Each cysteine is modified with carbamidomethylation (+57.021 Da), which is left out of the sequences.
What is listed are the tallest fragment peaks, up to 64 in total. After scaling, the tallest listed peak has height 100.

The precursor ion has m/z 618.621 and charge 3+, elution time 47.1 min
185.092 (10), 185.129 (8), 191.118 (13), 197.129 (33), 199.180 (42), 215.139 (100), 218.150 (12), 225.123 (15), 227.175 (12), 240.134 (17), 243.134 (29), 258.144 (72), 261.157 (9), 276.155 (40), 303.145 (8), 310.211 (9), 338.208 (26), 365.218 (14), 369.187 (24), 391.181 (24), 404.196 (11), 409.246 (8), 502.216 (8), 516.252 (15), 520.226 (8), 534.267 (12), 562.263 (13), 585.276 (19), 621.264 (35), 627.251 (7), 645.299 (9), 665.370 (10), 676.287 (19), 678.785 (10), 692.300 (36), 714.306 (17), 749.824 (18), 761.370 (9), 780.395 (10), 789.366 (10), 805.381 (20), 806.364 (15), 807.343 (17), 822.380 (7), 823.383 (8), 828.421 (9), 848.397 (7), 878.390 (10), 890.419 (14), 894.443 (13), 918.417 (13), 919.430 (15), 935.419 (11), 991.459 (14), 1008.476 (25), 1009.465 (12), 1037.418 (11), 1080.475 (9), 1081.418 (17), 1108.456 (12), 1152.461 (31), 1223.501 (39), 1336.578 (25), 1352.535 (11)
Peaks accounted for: 276.155: y2, 391.181: y3, 520.226: y4, 621.264: y5, 807.343: y6, 1037.418: y8, 678.785: y10^2, 714.306: y11^2, 749.824: y12^2, 806.364: y13^2, 243.134: b2, 258.144: y2-H2O, 502.216: y4-H2O, 225.123: b2-H2O, 338.208: b3-H2O, 409.246: b4-H2O, 215.139: a2
Top hit: ELLAAYRDDWTEDEK (prob. 99%)
Monoisotopic mass: 1852.8479 Da
Share of listed intensity explained: 39%
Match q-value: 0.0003
Precursor neutral mass: 1852.841 Da
Order not fixed by the main ion series: E1-L2, Y6-R7, E14-K15

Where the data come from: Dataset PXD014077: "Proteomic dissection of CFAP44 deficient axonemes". The sample was sourced from Leishmania mexicana MHOM/GT/2001/U1103. Promastigotes extracted with 1% octylglucoside, then 1M NaCl; flagellar skeletons purified by sucrose gradient centrifugation; FASP tryptic digestion; LC-MS/MS on Q Exactive; label-free quantitation (SINQ). Sample details: strain: MHOM/GT/2001/U1103 Cas9 T7; material: flagellar skeletons (axonemes) of promastigotes; genotype: parental (Cas9 T7); extract: detergent- and salt-insoluble flagellar skeleton fraction. Digestion: trypsin. The peptide ions were fragmented by HCD; the mass spectrometer was Q Exactive.